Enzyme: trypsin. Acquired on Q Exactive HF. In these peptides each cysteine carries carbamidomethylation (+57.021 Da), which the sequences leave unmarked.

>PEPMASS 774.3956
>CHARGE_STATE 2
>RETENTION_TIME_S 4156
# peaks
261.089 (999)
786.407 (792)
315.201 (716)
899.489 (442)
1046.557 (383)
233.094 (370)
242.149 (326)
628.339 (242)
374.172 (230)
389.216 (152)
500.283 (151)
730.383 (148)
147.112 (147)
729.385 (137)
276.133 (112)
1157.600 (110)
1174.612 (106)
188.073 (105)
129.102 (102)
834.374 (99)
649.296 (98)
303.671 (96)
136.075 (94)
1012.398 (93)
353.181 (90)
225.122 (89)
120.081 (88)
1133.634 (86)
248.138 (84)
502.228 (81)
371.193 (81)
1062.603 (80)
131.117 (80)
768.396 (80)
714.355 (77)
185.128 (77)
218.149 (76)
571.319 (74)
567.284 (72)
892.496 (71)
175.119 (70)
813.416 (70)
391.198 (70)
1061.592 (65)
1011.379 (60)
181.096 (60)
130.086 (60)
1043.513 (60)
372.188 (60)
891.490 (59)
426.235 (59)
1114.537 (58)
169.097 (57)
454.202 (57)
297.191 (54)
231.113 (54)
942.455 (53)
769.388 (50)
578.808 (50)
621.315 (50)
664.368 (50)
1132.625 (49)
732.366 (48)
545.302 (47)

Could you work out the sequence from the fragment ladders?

The uncharged mass of the precursor at m/z 774.3956 (2+) is 1546.777 Da.

The y series is read from the C-terminus and starts from water plus a proton (19.018):
y1 147.112: +128.094 = K
y2 218.149: +71.037 = A
y3 315.201: +97.052 = P
y5 500.283: +185.082 = perhaps A + N, or G + Q (order unknown)
y6 571.319: +71.036 = A
y7 628.339: +57.020 = G
y8 729.385: +101.046 = T
y9 786.407: +57.022 = G
y10 899.489: +113.082 = L/I
y11 1046.557: +147.068 = F
y12 1174.612: +128.055 = Q
Subtract the last y ion from the whole peptide (MH+): 373.17 = a gap, left open

Stepping through the b ions from the N-terminus, beginning from a proton (1.007):
b2 261.089: +260.082 = perhaps E + M (order unknown)
b3 374.172: +113.083 = L/I
b4 502.228: +128.056 = Q
b5 649.296: +147.068 = F

Combined: (260.082 Da)LQFLGTGA(185.082 Da)PAK. These steps give only the mass of each gap. Leu and Ile weigh the same, so both are written L.

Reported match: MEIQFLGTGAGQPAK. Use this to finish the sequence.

ME weighs 260.083, for the gap of 260.082.
GQ weighs 185.080, for the gap of 185.082.
Its calculated mass is 1546.781 Da, and the precursor gives 1546.777.

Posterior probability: 99%
Explained peaks: 261.089 b2; 786.407 y9; 315.201 y3; 899.489 y10; 1046.557 y11; 233.094 a2; 242.149 int IQ; 628.339 y7; 374.172 b3; 389.216 int IQF; 500.283 y5; 147.112 y1; 729.385 y8; 276.133 int QF; 1174.612 y12; 129.102 y1-H2O; 649.296 b5; 353.181 int EIQ-H2O; 120.081 imm(F); 248.138 int QF-CO; 502.228 b4; 371.193 int EIQ; 768.396 y9-H2O; 218.149 y2; 571.319 y6; 130.086 y1-NH3; 426.235 y4-NH3; 169.097 int PA; 297.191 y3-H2O; 578.808 y12-H2O++